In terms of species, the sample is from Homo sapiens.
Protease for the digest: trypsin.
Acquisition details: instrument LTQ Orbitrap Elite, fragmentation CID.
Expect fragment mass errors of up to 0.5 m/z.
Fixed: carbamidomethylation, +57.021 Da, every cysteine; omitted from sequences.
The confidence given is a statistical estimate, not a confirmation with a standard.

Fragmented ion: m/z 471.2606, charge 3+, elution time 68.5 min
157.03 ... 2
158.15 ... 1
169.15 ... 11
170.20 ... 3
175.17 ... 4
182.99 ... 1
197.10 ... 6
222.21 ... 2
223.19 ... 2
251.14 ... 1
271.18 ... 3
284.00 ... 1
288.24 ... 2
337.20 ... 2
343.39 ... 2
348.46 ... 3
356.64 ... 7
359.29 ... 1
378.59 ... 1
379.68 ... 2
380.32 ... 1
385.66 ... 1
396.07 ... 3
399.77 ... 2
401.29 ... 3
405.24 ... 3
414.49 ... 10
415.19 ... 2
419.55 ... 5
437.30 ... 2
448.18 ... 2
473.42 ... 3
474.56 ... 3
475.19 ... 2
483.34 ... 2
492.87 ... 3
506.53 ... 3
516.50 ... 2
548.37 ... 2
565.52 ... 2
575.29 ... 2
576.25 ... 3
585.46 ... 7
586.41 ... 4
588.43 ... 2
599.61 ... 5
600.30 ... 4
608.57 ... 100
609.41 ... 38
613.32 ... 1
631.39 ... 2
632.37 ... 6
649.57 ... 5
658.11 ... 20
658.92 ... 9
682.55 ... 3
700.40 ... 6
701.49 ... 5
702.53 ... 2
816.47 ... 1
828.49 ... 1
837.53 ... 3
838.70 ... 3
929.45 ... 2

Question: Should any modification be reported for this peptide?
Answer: No, nothing to report.

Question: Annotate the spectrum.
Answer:
mz,ion
175.17,y1
401.29,y3
585.46,y5
700.40,y6
837.53,y7
483.34,y8++
608.57,y10++
658.11,y11++
197.10,b2
575.29,b5
356.64,b6++
414.49,b7++
506.53,b9++
271.18,y2-NH3
169.15,a2
586.41,y5 13C

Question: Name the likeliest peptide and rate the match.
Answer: PVSYQHDLALLR - 99%

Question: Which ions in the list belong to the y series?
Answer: y1, y3, y5, y6, y7, y8, y10 and y11.